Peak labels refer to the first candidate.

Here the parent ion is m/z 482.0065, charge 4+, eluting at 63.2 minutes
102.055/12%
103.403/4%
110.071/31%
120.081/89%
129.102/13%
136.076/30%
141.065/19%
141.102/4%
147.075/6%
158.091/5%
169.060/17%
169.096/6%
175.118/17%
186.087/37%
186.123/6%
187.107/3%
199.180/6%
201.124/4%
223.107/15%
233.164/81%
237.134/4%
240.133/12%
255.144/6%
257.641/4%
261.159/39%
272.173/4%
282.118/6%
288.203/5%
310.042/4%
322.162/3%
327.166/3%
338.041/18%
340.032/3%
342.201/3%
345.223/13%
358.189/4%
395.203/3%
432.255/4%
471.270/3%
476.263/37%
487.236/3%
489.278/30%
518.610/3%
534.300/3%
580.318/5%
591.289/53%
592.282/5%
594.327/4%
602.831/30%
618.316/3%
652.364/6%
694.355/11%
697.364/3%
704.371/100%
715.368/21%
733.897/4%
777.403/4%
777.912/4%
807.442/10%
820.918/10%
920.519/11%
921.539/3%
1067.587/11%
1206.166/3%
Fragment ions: imm. H = 110.071, imm. F = 120.081, y(1)-H2O = 129.102, imm. Y = 136.076, a(2) = 158.091, b(2)-NH3 = 169.060, b(2) = 186.087, y(2) = 261.159, y(12)^3 = 518.610, y(8)^2 = 534.300, y(4) = 580.318, y(9)-NH3^2 = 594.327, y(9)^2 = 602.831, y(10)^2 = 652.364, y(5) = 694.355, y(11)^2 = 733.897, y(12)^2 = 777.403, y(12)^2 iso1 = 777.912, y(6) = 807.442, y(13)^2 = 820.918, y(7) = 920.519, y(8) = 1067.587
Sequence: ANVSSYVHFLLNYRNK (99%)
Mods: none | Matched intensity: 41% | Backbone bonds with an ion: 12 of 15 | Organism: Homo sapiens | Precursor neutral mass: 1923.997 Da | Residues the ladder does not order: A1-N2, Y13-R14, N15-K16

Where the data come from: Species: Homo sapiens. The sample: material: ejaculated spermatozoa. enzyme=trypsin. Fragmented using HCD.